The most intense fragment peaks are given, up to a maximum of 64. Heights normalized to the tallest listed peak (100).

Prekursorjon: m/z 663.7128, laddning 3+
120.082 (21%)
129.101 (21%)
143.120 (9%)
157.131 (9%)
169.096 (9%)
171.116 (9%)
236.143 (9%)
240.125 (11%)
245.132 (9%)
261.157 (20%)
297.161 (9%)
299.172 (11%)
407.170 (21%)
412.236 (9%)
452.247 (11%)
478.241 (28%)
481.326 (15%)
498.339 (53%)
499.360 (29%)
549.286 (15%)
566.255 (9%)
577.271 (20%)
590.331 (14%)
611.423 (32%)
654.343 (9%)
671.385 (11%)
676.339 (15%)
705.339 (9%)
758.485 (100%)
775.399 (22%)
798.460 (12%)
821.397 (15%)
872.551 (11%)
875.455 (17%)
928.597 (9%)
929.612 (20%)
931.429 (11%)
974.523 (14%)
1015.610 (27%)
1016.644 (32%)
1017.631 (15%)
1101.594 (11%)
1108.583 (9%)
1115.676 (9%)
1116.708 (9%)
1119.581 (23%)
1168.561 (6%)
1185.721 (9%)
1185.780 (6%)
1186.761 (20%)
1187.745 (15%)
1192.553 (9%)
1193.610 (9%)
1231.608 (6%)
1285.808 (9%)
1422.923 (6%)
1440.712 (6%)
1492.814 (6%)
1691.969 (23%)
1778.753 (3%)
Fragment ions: y4 498.339, y5 +L 611.423, y6 +F 758.485, y8 +GI 928.597, y9 +S 1015.610, y11 +AV 1185.721, b2 +VA 171.116, b3 +Q 299.172, b7 705.339, b10 +VAV 974.523, a2 143.120, internal PGDHVA 577.271, imm(F) 120.082
Peptide call: VAQPGDHVAVSGIFLPLLR
Est. probability: 0.99
Calculated mass: 1988.1207 Da; Mass error: -2.1 ppm; Share of listed intensity explained: 34%; Precursor neutral mass: 1988.117 Da; Order not shown by the fragments: V1-A2, P4-H7, A9-V10, G12-I13, P16-R19

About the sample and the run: The sample is from Cyprinus carpio. Sample conditions: material: skin mucus; treatment: Ichthyophthirius multifiliis exposure by cohabitation; time: 9 days post-exposure; group: exposed 9 days. The peptides come from proteins digested with trypsin. The mass spectrometer was TripleTOF 5600.